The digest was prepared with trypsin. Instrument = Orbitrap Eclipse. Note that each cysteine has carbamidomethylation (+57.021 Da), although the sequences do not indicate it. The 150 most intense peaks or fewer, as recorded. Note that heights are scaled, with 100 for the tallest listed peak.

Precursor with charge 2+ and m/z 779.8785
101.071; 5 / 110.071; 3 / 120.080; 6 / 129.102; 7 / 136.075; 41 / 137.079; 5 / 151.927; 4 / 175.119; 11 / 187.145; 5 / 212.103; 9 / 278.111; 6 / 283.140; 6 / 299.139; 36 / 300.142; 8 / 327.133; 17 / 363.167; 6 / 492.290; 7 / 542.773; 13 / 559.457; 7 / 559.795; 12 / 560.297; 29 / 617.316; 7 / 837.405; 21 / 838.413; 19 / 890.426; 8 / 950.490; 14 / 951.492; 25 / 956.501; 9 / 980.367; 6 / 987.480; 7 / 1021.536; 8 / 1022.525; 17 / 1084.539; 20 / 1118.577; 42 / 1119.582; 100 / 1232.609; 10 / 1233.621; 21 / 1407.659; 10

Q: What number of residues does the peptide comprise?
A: 13 residues in total.

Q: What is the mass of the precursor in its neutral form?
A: The value is 1557.742 Da, the product of (m/z − 1.00728) and 2.

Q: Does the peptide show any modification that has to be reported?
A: No modification to report.

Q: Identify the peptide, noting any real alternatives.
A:
#1 YYNPALCNAGIFR: very strong, 99%

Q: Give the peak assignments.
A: 175.119 y1; 492.290 y4; 837.405 y7; 950.490 y8; 1021.536 y9; 1118.577 y10; 559.795 y10(2+); 1232.609 y11; 327.133 b2; 299.139 a2; 212.103 internal-NP; 278.111 internal-YN; 283.140 internal-NPA; 120.080 immonium F; 136.075 immonium Y; 137.079 immonium Y iso1; 300.142 a2 iso1; 838.413 y7 iso1

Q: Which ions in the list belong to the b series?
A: b2.

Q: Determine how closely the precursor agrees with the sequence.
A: The calculated m/z is 779.8772, so the error is +1.7 ppm.